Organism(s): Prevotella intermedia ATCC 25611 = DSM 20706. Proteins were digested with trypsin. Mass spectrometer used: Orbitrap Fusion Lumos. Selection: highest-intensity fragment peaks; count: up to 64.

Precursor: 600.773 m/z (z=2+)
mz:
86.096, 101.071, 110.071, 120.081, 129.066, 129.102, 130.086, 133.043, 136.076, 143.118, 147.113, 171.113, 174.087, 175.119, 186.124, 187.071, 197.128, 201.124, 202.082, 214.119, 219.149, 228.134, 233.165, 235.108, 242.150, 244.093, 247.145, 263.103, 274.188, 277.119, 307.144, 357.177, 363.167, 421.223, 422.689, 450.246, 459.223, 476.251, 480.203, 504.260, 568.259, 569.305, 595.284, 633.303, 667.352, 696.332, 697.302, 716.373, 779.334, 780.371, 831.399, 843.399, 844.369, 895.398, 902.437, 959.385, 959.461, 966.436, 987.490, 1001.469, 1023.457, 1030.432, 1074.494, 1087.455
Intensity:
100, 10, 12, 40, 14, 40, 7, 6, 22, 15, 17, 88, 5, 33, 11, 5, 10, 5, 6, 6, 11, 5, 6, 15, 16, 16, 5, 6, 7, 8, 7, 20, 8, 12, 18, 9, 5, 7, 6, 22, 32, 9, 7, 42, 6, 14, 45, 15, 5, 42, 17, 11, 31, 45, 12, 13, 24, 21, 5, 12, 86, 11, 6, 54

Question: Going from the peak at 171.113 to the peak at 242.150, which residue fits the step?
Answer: Between the peaks lies a gap of 71.037, matching alanine (A), for which the residue mass is 71.037.

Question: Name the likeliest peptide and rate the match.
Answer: IGADFEM[Oxidation]M[Oxidation]VR (confidence 0.99)

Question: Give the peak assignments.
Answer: imm. L/I (86.096), internal-GA-CO (101.071), imm. F (120.081), internal-GA (129.066), a2+ (143.118), b2+ (171.113), y1+ (175.119), internal-AD (187.071), internal-DF-CO (235.108), b3+ (242.150), internal-GAD (244.093), internal-DF (263.103), y2+ (274.188), internal-FE (277.119), b4+ (357.177), y3+ (421.223), y6++ (422.689), y7++ (480.203), y4-CH4SO+ (504.260), y4+ (568.259), y5-CH4SO+ (633.303), y5+ (697.302), y6-CH4SO+ (780.371), y6+ (844.369), y7-CH4SO+ (895.398), y8-CH4SO+ (966.436), y9-CH4SO+ (1023.457), y8+ (1030.432), y9+ (1087.455)

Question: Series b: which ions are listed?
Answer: b2, b3 and b4.

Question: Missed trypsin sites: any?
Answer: It has none.

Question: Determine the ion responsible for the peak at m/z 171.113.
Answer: Ion b2+ is the peak at m/z 171.113: the first 2 residues (IG), charge 1+.

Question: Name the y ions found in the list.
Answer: y1, y2, y3, y4, y5, y6, y7, y8 and y9.